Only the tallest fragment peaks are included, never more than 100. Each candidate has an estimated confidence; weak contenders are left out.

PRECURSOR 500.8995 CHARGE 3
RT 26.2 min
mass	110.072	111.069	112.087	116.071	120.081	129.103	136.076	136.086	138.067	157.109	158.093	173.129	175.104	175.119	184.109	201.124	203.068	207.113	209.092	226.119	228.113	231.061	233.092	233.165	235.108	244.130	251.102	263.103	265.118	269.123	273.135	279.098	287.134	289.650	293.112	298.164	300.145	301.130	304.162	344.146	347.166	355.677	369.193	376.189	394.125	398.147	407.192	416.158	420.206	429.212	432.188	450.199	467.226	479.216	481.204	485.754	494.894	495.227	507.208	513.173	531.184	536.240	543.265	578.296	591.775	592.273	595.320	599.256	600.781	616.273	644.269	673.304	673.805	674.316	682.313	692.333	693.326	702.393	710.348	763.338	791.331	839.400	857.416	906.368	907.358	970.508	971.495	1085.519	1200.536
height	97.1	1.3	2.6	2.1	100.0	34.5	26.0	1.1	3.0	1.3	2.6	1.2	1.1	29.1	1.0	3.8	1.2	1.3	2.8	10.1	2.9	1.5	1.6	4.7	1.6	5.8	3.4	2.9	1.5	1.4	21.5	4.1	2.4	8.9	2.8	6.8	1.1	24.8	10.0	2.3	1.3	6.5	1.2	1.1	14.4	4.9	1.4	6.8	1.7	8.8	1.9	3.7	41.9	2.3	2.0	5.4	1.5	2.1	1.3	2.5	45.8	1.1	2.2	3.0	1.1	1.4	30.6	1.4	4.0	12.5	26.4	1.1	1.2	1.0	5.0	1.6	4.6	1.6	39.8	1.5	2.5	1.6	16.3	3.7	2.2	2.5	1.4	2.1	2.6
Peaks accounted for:
y1+ 175.119
y2+ 304.162
y3+ 467.226
y4+ 595.320
y4++ 298.164
y5+ 710.348
y5++ 355.677
y6+ 857.416
y6++ 429.212
y7+ 970.508
y7++ 485.754
y8+ 1085.519
y8++ 543.265
y9++ 600.781
y10++ 682.313
b2+ 301.130
b3+ 416.158
b4+ 531.184
b5+ 644.269
b6+ 791.331
b7+ 906.368
y1-H2O+ 157.109
y1-NH3+ 158.093
y2-NH3+ 287.134
y3-NH3+ 450.199
y4-NH3+ 578.296
y4-NH3++ 289.650
y5-H2O+ 692.333
y5-NH3+ 693.326
y5-NH3++ 347.166
y6-H2O+ 839.400
y6-H2O++ 420.206
y9-H2O++ 591.775
y9-NH3++ 592.273
y10-H2O++ 673.304
y10-NH3++ 673.805
b3-H2O+ 398.147
b4-H2O+ 513.173
a2+ 273.135
a5+ 616.273
a6+ 763.338
precursor-H2O+++ 494.894
precursor-NH3+++ 495.227
int(DD-CO) 203.068
int(DD) 231.061
int(FD-CO) 235.108
int(DK) 244.130
int(YD-CO) 251.102
int(FD) 263.103
int(YE-CO) 265.118
int(YD) 279.098
int(YE) 293.112
int(DDL) 344.146
int(DLF) 376.189
int(YDD) 394.125
int(DKY) 407.192
int(YDDL) 507.208
imm H 110.072
imm R-NH3 112.087
imm F 120.081
imm Y 136.076
Call: HYDDLFDKYER
Confidence: firm, 99%
Calculated mass: 1499.6681 Da
Precursor error: +5.7 ppm
Bonds covered: 10 of 10
Stretches of unproven order: none

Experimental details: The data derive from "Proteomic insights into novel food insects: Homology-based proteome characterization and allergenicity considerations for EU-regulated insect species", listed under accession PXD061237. Experimental condition: material: dried whole insect powder. Digestion of the proteins employed trypsin. Tandem mass spectra were obtained on Q Exactive HF.